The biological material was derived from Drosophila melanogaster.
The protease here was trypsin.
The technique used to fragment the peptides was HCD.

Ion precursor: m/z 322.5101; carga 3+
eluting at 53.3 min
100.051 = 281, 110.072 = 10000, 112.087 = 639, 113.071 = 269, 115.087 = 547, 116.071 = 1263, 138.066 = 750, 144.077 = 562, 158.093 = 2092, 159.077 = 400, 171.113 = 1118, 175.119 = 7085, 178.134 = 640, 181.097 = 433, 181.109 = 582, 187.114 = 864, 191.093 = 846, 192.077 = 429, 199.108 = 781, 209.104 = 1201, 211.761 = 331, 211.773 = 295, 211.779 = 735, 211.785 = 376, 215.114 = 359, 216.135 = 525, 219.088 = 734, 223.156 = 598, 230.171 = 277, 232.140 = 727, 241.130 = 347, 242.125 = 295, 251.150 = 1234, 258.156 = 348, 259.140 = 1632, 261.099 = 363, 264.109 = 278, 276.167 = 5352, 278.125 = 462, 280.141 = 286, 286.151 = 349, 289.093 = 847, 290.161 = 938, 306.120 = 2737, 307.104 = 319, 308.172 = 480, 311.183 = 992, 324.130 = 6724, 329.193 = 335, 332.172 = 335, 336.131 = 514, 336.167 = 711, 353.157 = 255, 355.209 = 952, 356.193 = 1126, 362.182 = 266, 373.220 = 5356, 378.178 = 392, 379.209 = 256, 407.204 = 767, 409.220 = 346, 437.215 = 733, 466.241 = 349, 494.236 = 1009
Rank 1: DAHLGVPTR (near certain)
PTMs: none
Precursor mass error: -0.6 ppm
Share of listed intensity explained: 74%
Cleavages seen: 6 of 8
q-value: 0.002
Protein match: Nucleosomal histone kinase 1 (ball, Q7KRY6)
Position in protein: 235-243
Taxon: Drosophila melanogaster
Neutral mass: 964.508 Da
Assignments:
- immonium H, 110.072
- immonium R-NH3, 112.087
- y1-NH3, 158.093
- a2, 159.077
- int(LG), 171.113
- y1, 175.119
- int(PT-H2O), 181.097
- int(AH-CO), 181.109
- y3^2, 187.114
- int(PT), 199.108
- int(AH), 209.104
- int(HL-CO), 223.156
- int(HL), 251.150
- y2-H2O, 258.156
- y2-NH3, 259.140
- y2, 276.167
- b3-H2O, 306.120
- int(HLG), 308.172
- b3, 324.130
- y3-H2O, 355.209
- y3-NH3, 356.193
- y3, 373.220
- int(AHLG), 379.209
- a4, 409.220
- b4, 437.215
- a5, 466.241
- b5, 494.236